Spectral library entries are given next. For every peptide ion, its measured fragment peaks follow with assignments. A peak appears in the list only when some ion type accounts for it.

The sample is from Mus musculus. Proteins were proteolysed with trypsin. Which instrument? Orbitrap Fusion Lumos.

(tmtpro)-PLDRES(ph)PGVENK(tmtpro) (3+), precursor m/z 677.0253
{984.543, 100%} b6-H3PO4+
{947.547, 38%} y6+
{694.405, 15%} y3+
{651.360, 9%} y9-H3PO4++
{630.378, 14%} b3+
{565.363, 11%} y2+
{458.264, 9%} b5++
{451.320, 33%} y1+
{305.214, 24%} tag ion
Assignment confidence: very high, 99%

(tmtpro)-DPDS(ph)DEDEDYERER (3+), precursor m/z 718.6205
{1636.636, 100%} y13-H3PO4+
{1424.556, 27%} y11-H3PO4+
{1240.509, 23%} y9+
{1222.497, 7%} y9-H2O+
{1111.465, 7%} y8+
{1060.438, 5%} b7-H3PO4+
{996.439, 30%} y7+
{978.428, 6%} y7-H2O+
{867.396, 9%} y6+
{850.369, 8%} y6-NH3+
{816.370, 8%} b5-H3PO4+
{752.369, 38%} y5+
{735.342, 8%} y5-NH3+
{572.279, 5%} y4-NH3+
{443.237, 5%} y3-NH3+
{420.242, 43%} b1+
{175.119, 13%} y1+
Assignment confidence: very high, 99%

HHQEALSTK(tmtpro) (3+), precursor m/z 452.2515
{639.400, 59%} y3+
{603.263, 76%} b5+
{586.235, 28%} b5-NH3+
{575.268, 21%} a5+
{552.367, 55%} y2+
{532.226, 59%} b4+
{466.204, 20%} int. HQEA
{395.167, 18%} int. HQE
{385.173, 60%} b3-H2O+
{305.214, 50%} tag ion
{302.135, 52%} b5++
{275.125, 100%} b2+
{266.616, 90%} b4++
{202.095, 29%} b3++
{110.071, 64%} imm. H
Assignment confidence: very high, 99%